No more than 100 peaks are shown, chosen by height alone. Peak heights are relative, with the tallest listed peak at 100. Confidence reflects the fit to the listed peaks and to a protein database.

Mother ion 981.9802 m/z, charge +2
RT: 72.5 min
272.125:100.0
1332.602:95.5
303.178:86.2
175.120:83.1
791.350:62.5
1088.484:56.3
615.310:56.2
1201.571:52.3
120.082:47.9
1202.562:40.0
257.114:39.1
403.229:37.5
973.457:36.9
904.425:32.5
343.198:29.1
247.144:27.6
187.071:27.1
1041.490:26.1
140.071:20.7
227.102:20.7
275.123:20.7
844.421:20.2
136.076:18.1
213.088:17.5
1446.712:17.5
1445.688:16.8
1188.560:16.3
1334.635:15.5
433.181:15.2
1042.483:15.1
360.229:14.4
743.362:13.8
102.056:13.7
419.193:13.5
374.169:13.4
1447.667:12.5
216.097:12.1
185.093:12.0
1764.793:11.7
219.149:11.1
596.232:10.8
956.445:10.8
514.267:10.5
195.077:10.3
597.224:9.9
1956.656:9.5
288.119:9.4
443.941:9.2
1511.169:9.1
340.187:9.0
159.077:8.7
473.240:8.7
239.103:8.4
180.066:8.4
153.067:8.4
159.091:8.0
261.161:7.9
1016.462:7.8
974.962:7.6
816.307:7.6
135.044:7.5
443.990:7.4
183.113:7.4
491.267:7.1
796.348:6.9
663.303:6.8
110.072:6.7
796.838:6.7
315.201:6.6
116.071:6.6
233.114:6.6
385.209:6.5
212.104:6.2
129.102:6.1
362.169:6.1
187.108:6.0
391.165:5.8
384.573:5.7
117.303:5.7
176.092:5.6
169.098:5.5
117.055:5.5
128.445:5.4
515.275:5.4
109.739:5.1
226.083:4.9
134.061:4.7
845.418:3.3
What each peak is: 175.120 = y1; 403.229 = y3; 615.310 = y5; 743.362 = y6; 844.421 = y7; 973.457 = y8; 1088.484 = y9; 1201.571 = y10; 1332.602 = y11; 272.125 = b3; 1445.688 = b13; 956.445 = y8-NH3; 129.102 = a2; 185.093 = internal-PD-CO; 213.088 = internal-PD; 219.149 = internal-VF-CO; 247.144 = internal-VF; 261.161 = internal-FL; 360.229 = internal-VFL; 362.169 = internal-DVF; 419.193 = internal-GDVF; 473.240 = internal-LMLD; 491.267 = internal-VFLM; 102.056 = imm E; 120.082 = imm F; 845.418 = y7 isotope
Putative peptide: VGDVFLMLDETQPDLDR
ID confidence: very high, 98%
Chemical formula: C85H135N21O30S
Monoisotopic mass: 1961.9404 Da
Precursor mass error: +2.8 ppm
Backbone bonds with an ion: 11 of 16
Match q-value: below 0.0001
Source protein: Cyclic nucleotide-binding domain-containing protein (HMPREF9195_00482, A0AA87NSR7)
Residues: 133-149

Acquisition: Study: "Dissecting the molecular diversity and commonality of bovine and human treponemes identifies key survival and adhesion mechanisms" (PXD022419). Sample conditions: material: cell pellet. Proteins were cut into peptides with trypsin. MS/MS acquired on Q Exactive.